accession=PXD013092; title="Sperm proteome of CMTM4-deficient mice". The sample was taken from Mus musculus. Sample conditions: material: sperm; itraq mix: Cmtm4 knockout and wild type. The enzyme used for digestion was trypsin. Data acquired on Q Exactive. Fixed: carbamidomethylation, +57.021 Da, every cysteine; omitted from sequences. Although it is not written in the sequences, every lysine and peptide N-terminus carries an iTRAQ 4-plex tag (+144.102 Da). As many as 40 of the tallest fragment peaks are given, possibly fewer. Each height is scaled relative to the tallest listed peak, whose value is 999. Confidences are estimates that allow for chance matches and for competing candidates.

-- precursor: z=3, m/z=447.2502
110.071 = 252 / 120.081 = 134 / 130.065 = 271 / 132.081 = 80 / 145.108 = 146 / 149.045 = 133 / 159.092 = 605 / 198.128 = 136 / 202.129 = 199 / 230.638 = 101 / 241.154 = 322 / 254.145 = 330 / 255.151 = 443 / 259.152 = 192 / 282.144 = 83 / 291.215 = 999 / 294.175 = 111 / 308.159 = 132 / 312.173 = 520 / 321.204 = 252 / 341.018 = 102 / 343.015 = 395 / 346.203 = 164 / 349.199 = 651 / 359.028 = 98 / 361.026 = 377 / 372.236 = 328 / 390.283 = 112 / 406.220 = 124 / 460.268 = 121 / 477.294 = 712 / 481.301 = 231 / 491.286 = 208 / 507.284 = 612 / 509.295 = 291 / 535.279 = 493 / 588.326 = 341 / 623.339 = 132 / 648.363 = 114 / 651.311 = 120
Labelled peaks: 291.215 = y(1) +K, 477.294 = y(2) +W, 202.129 = b(1) +G, 349.199 = b(2) +F, 535.279 = b(3) +W, 648.363 = b(4) +L, 460.268 = y(2)-NH3, 230.638 = y(2)-NH3++, 588.326 = y(3)-NH3, 321.204 = a(2), 507.284 = a(3), 120.081 = imm(F), 159.092 = imm(W), 145.108 = tag ion
Matches:
1) GFWLSQWK 99%
Precursor error: -3.0 ppm | From protein: Enoyl-[acyl-carrier-protein] reductase, mitochondrial (Mecr, Q9DCS3) | Protein positions: 309-316 | Measured neutral mass: 1338.729 Da | Residues the ladder does not order: S5-Q6